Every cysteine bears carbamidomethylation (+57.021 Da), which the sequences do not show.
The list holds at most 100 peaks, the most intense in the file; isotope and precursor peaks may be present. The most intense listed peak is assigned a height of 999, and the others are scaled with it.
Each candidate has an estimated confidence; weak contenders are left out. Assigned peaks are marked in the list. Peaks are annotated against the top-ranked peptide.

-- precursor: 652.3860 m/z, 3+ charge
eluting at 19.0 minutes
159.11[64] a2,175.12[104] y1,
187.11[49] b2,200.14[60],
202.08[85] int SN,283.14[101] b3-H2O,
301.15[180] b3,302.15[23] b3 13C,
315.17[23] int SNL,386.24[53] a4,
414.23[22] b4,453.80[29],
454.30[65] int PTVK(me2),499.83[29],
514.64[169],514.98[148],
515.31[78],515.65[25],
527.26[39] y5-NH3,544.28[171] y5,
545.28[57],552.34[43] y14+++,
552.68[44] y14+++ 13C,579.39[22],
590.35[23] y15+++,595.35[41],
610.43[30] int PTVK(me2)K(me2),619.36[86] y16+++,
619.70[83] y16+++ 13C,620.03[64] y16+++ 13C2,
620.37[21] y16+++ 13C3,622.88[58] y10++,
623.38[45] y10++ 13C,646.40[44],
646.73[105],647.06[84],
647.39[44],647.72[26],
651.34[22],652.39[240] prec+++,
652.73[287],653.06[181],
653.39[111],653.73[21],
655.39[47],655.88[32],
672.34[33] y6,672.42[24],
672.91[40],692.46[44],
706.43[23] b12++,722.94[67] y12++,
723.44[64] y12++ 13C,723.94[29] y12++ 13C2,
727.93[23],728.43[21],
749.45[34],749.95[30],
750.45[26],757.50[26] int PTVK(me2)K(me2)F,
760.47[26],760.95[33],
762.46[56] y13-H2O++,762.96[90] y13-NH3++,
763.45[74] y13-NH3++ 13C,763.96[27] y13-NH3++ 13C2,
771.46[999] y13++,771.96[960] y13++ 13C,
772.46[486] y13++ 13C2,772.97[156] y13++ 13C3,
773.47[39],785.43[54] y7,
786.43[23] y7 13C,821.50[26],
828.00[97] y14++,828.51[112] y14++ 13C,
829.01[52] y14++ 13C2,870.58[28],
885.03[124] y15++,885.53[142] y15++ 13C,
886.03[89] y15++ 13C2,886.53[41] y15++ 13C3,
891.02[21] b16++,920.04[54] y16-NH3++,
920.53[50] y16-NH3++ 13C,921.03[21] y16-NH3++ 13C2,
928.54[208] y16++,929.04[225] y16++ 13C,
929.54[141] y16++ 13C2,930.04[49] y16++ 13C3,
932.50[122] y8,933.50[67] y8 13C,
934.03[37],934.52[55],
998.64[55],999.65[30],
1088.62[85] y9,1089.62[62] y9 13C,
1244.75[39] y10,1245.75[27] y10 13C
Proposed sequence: VSNLPTVK(me2)K(me2)FLQPGSQR
Estimated confidence: probable, 90%
Mods: dimethylation on K8 and dimethylation on K9 | Molecular formula: C89H151N25O24 | Calculated mass: 1954.1364 Da | Mass error: -0.1 ppm | Explained intensity: 75% | Backbone bonds with an ion: 12 of 16 | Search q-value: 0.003 | From protein: Glutathione S-transferase A3 (Gsta3, P30115) | Residues: 188-204 | Protein's organism: Mus musculus | Observed mass: 1954.136 Da

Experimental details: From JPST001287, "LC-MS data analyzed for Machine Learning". Organism: Mus musculus. The sample: strain: C57BL/6; material: liver; health: healthy adult male; extract: tryptic and Lys-C peptides; mix: light and heavy dimethyl-labelled liver digest 1:1. Digest: trypsin. What were the spectra measured on? Q Exactive.